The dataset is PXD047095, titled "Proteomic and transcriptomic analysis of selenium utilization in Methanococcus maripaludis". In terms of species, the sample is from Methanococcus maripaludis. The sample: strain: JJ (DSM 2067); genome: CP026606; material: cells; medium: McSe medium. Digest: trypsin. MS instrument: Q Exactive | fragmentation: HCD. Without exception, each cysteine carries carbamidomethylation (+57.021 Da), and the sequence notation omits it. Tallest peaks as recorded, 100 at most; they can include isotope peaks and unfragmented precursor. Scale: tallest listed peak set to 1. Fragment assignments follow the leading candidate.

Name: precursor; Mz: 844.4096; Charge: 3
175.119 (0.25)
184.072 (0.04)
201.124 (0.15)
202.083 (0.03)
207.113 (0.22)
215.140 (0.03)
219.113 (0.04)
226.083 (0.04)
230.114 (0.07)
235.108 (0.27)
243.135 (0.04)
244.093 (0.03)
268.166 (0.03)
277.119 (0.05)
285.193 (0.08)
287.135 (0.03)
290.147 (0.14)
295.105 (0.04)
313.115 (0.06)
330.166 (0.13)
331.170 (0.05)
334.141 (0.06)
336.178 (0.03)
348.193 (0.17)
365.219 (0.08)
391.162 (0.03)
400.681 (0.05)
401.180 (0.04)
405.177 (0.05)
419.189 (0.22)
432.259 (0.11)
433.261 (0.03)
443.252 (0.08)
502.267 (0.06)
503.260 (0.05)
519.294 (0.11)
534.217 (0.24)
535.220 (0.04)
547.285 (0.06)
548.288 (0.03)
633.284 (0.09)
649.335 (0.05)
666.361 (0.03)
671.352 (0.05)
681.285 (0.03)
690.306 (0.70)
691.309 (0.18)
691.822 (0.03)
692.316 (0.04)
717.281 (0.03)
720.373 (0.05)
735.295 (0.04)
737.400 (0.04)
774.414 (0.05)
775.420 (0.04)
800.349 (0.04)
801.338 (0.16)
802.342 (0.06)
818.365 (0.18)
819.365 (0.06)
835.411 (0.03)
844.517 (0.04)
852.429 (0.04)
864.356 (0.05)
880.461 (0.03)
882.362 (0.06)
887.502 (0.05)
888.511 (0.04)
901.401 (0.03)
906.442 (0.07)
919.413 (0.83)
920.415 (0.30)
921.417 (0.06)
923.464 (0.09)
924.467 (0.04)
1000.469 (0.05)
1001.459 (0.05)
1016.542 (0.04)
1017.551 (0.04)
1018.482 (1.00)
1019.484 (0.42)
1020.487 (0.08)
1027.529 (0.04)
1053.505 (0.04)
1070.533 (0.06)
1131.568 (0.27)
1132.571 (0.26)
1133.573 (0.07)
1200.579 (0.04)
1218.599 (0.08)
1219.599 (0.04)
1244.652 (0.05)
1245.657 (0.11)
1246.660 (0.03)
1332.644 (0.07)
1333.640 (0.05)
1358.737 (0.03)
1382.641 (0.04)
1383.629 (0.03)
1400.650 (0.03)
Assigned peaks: y1 (175.119), y2 (290.147), y3 (419.189), y4 (534.217), y5 (633.284), y6 (690.306), y7 (818.365), y8 (919.413), y9 (1018.482), y10 (1131.568), y11 (1218.599), y12 (1332.644), b2 (235.108), b3 (348.193), b4 (519.294), b5 (666.361), b6 (737.400), b7 (852.429), b8 (923.464), b9 (1070.533), b12 (1400.650), y3-18 (401.180), y7-18 (800.349), y7-17 (801.338), y7-18^2 (400.681), y8-18 (901.401), y9-18 (1000.469), y9-17 (1001.459), y11-18 (1200.579), b4-17 (502.267), b5-17 (649.335), b6-17 (720.373), b8-17 (906.442), b9-17 (1053.505), b12-18 (1382.641), b12-18^2 (691.822), a2 (207.113), internal NS-18 (184.072), internal SI (201.124), internal NS (202.083), internal FA (219.113), internal EN-18 (226.083), internal TQ (230.114), internal EN (244.093), internal FE (277.119), internal LK[Carbamyl] (285.193), internal TQG (287.135), internal FAD (334.141), internal FEN (391.162), internal FADA (405.177), internal FLK[Carbamyl] (432.259), internal FLK[Carbamyl]+i (433.261), y4+i (535.220), y6+i (691.309), y6+2i (692.316), y7-17+i (802.342), y7+i (819.365), y8+i (920.415), y8+2i (921.417), b8+i (924.467), y9+i (1019.484), y9+2i (1020.487), y10+i (1132.571), y10+2i (1133.573), y11+i (1219.599), y12+i (1333.640)
Top hit: SFLK[Carbamyl]FADAFENSIVTQGVDEDR [0.90]
Modifications: carbamylation on K4 | Monoisotopic mass: 2530.1976 Da | From protein: A-type ATP synthase subunit B (atpB, Q6LYE6) | Location: 405-426 | Taxon: Methanococcus maripaludis